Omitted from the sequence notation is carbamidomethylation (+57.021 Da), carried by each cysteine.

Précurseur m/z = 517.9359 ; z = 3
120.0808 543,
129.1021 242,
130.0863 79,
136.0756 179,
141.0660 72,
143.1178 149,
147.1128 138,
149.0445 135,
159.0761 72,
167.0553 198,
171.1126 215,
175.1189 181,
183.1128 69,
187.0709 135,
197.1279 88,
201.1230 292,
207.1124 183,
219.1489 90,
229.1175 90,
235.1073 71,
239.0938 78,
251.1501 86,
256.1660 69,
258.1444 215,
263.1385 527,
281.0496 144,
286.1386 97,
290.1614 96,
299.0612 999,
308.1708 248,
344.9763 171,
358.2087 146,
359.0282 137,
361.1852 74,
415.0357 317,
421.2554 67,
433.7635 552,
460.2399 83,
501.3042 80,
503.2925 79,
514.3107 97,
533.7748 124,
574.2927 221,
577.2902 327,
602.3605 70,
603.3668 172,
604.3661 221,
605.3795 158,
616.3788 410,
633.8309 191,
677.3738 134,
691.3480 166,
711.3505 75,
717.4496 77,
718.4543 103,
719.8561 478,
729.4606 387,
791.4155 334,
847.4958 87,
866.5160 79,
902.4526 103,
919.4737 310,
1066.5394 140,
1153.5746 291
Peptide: IGN[Deamidated]LSFQNYRPNK (99%)
Modified residues: deamidation on N3
Intensity explained: 40%
Bonds covered: 11 of 12
Order not shown by the fragments: P11-N12
Ions assigned: 120.08 Imm-F, 129.10 y1-H2O, 130.09 y1-NH3, 136.08 Imm-Y, 143.12 a2, 147.11 y1, 171.11 b2, 258.14 a3, 286.14 b3, 358.21 y3, 460.24 y7 2+, 514.31 y4, 533.77 y8 2+, 577.29 y9 2+, 633.83 y10 2+, 677.37 y5, 691.35 y11 2+, 711.35 y12-NH3 2+, 719.86 y12 2+, 791.42 y6, 902.45 y7-NH3, 919.47 y7, 1066.54 y8, 1153.57 y9

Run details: The sample was sourced from Arabidopsis thaliana. Conditions of this sample: strain: Col-0; genotype: wild type; material: thylakoid stroma lamellae fraction. Cleaved with trypsin. Instrument = Q Exactive; fragmentation = HCD.